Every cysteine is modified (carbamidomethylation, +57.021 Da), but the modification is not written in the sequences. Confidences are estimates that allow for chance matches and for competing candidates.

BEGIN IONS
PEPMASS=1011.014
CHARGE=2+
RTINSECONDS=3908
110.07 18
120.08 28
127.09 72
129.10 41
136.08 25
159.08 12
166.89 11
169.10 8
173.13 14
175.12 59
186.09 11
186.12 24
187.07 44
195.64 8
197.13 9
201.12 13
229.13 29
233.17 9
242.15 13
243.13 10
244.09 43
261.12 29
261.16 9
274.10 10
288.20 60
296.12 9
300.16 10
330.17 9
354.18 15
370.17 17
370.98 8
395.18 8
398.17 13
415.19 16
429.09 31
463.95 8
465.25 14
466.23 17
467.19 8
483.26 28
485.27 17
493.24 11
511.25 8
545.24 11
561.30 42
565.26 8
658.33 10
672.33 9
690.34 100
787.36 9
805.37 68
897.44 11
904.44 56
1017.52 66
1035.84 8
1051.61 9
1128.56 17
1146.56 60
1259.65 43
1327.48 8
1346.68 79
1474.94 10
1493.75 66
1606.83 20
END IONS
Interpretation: [Carbamyl]-GEGKLFSLELVDESGEIR [90%]; alternatively GEGK[Carbamyl]LFSLELVDESGEIR [5%]
PTMs: carbamylation on the N-terminus | Theoretical neutral mass: 2020.0113 Da | Intensity explained: 63% | Source protein: Replication protein A 70 kDa DNA-binding subunit (RPA1, P27694) | Residues: 217-234 | Taxon: Homo sapiens | Residues the ladder does not order: G1-K4, S14-E16
Peaks accounted for (best match): 120.08 is Imm-F | 159.08 is internal-EG-CO | 173.13 is internal-SL-CO | 175.12 is y1 | 186.12 is internal-GK | 187.07 is internal-EG | 201.12 is internal-SL | 233.17 is internal-LF-CO | 243.13 is internal-LE | 261.16 is internal-LF | 274.10 is internal-ESG | 288.20 is y2 | 300.16 is internal-GEI | 398.17 is b4-NH3 | 415.19 is b4 | 511.25 is b5-NH3 | 561.30 is y5 | 658.33 is b6-NH3 | 672.33 is y6-H2O | 690.34 is y6 | 787.36 is y7-H2O | 805.37 is y7 | 904.44 is y8 | 1017.52 is y9 | 1128.56 is y10-H2O | 1146.56 is y10 | 1259.65 is y11 | 1346.68 is y12 | 1493.75 is y13 | 1606.83 is y14

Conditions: Sample origin: Homo sapiens. The protease here was trypsin. Frag. method: HCD.